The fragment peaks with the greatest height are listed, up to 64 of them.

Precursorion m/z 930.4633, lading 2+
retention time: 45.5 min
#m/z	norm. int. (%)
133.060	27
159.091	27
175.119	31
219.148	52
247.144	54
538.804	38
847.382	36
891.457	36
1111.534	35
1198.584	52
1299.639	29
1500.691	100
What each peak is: y1 +R 175.12, y8 891.46, y10 +GY 1111.53, y11 +S 1198.58, y12 +T 1299.64, y14 +SN 1500.69, b2 +FV 247.14, a2 219.15
Likeliest peptide: FVISNTSGYSNSSILDR 0.90
Mods: none
Molecular formula: C80H126N22O29
Error: +3.2 ppm
Share of listed intensity explained: 75%
Protein: Protein farnesyltransferase/geranylgeranyltransferase type-1 subunit alpha (fnta.S, A9ULW7)
Precursor neutral mass: 1858.912 Da
Termini: one end was not made by the enzyme
Residues the ladder does not order: F1-V2, S4-N5, G8-Y9, S10-D16

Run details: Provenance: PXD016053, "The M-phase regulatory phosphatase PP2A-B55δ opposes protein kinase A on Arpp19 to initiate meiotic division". The sample under study is from Xenopus laevis. Protease for the digest: trypsin. Measurements were performed with Q Exactive Plus as the instrument.